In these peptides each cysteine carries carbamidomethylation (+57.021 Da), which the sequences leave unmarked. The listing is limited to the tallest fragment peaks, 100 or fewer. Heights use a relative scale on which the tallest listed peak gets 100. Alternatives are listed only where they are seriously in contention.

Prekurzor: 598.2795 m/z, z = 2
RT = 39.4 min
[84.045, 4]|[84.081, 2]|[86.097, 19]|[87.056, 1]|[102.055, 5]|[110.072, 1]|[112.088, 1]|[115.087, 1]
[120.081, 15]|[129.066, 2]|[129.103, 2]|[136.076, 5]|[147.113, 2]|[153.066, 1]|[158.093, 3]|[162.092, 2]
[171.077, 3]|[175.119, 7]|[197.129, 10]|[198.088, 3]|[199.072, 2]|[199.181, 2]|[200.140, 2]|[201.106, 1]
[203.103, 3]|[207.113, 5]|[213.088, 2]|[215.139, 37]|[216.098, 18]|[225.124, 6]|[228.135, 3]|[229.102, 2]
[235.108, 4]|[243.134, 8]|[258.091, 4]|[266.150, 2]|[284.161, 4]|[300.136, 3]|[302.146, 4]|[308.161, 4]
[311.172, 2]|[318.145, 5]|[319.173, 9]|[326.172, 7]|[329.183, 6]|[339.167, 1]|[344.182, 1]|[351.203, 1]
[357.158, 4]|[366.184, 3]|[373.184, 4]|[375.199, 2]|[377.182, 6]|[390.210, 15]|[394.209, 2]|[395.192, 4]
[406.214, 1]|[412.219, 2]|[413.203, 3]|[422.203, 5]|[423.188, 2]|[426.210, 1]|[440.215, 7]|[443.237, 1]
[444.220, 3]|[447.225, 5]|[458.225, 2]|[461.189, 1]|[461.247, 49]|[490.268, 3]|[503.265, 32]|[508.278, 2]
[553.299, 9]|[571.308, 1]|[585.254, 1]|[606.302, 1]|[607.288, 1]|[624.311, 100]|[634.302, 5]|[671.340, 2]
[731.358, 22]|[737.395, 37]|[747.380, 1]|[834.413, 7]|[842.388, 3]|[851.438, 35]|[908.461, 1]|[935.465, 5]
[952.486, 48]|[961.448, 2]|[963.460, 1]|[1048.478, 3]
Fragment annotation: 147.113 -> y1 +K, 406.214 -> y3 +CV, 503.265 -> y4 +P, 634.302 -> y5 +M, 731.358 -> y6 +P, 366.184 -> y6^2, 961.448 -> y8 +TE, 1048.478 -> y9 +S, 235.108 -> b2 +FS, 129.103 -> y1-H2O, 842.388 -> y7-H2O, 318.145 -> b3-H2O, 207.113 -> a2, 308.161 -> a3, 84.045 -> immonium E-H2O, 84.081 -> immonium K-NH3, 102.055 -> immonium E, 120.081 -> immonium F
Leading candidate: FSTEPMPCVK
Conf.: firm
Other candidates: none
Modified residues: only the fixed ones
Chemical formula: C52H82N12O16S2
Calculated mass: 1194.5413 Da
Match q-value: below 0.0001
Protein match: Glycosyltransferase (FUT82_00125, A0A0B7GTY2)
Location: 172-181
Neutral mass: 1194.544 Da
Probable second peptide in the scan: ELTNLYAAGSR, 2+, precursor 597.81. Ions: 175.119 -> y1, 243.134 -> b2, 319.173 -> y3, 344.182 -> b3, 390.210 -> y4, 458.225 -> b4, 461.247 -> y5, 571.308 -> b5, 624.311 -> y6, 737.395 -> y7, 851.438 -> y8, 952.486 -> y9

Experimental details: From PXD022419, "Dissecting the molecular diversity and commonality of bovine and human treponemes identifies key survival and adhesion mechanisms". Sample conditions: organism: Treponema phagedenis; material: cell pellet. Digestion was done with trypsin. MS instrument: Q Exactive.